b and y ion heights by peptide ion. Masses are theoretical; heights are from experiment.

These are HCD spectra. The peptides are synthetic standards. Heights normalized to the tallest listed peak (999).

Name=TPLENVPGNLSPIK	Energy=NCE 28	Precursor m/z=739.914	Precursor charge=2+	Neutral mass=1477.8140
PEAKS
147.113:40 = y1
199.108:100 = b2
312.192:120 = b3
357.250:170 = y3
413.245:30 = y8^2
441.234:160 = b4
444.282:80 = y4
555.277:130 = b5
557.366:10 = y5
640.864:20 = y12^2
654.346:320 = b6
689.390:190 = y13^2
728.430:30 = y7
825.483:999 = y8
922.463:10 = b9
924.551:100 = y9
1035.547:20 = b10
1038.594:200 = y10
1122.579:30 = b11
1167.637:150 = y11
1280.721:80 = y12
$$$$

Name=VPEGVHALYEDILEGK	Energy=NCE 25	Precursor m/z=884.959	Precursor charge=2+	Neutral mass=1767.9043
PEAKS
147.113:60 = y1
197.128:60 = b2
204.134:380 = y2
326.171:40 = b3
333.177:260 = y3
383.193:150 = b4
446.261:200 = y4
482.261:250 = b5
559.345:200 = y5
605.791:180 = b11^2
619.320:220 = b6
644.333:250 = y11^2
662.333:120 = b12^2
674.372:80 = y6
690.357:200 = b7
693.867:30 = y12^2
718.875:40 = b13^2
722.378:280 = y13^2
783.396:50 = b14^2
786.899:160 = y14^2
803.441:230 = b8
811.907:30 = b15^2
835.425:999 = y15^2
966.478:260 = y8
1079.562:210 = y9
1095.547:60 = b10
1150.599:280 = y10
1210.574:180 = b11
1287.658:360 = y11
1323.658:170 = b12
1386.726:20 = y12
1436.742:130 = b13
1443.748:30 = y13
1565.785:150 = b14
1572.790:50 = y14
1622.806:30 = b15
$$$$

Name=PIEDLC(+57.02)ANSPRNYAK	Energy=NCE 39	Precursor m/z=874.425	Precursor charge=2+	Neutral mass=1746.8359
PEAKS
147.113:160 = y1
211.144:889 = b2
218.150:130 = y2
340.187:360 = b3
381.213:50 = y3
455.214:999 = b4
495.256:130 = y4
568.298:90 = b5
647.322:30 = y11^2
651.357:40 = y5
728.328:40 = b6
748.410:470 = y6
769.357:30 = y13^2
801.372:40 = b14^2
835.442:300 = y7
949.485:340 = y8
1020.522:529 = y9
1180.553:699 = y10
1293.637:420 = y11
1367.637:30 = b12
1408.664:300 = y12
1537.706:320 = y13
1650.790:80 = y14
$$$$